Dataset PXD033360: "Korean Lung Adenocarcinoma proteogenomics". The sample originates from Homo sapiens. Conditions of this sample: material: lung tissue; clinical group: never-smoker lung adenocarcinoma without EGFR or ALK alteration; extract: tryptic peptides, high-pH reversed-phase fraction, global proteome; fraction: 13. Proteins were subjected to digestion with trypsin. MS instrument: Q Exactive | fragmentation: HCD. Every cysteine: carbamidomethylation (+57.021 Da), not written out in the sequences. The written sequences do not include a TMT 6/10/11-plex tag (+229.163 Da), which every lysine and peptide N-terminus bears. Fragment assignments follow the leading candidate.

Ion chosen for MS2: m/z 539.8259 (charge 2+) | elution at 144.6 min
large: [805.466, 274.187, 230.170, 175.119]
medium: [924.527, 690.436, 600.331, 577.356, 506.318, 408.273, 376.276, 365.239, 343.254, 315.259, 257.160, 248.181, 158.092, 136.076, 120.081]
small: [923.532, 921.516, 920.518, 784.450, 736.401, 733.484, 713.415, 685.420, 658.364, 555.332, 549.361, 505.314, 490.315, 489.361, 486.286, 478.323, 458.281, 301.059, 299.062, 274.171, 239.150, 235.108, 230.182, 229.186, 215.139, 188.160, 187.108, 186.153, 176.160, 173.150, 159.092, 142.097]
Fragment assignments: 175.119 y_1 +R | 274.187 y_2 +V | 736.401 y_6 | 343.254 b_1 +L | 506.318 b_2 +Y | 577.356 b_3 +A | 690.436 b_4 +L | 805.466 b_5 +D | 158.092 y_1-NH3 | 257.160 y_2-NH3 | 315.259 a_1 | 478.323 a_2 | 549.361 a_3 | 235.108 int YA | 136.076 imm Y | 230.170 tag ion
Proposed peptide: LYALDVR
Posterior probability: 0.95
Lower-ranked matches: -
Modifications: only the fixed ones
Molecular formula: C47[13C]4H84N11[15N]O13
Cleavages seen: 6 of 6
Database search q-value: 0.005
Protein match: Pre-mRNA cleavage complex 2 protein Pcf11 (PCF11, O94913)
Protein positions: 131-137
Species: Homo sapiens
Precursor neutral mass: 1077.637 Da
Stretches of unproven order: none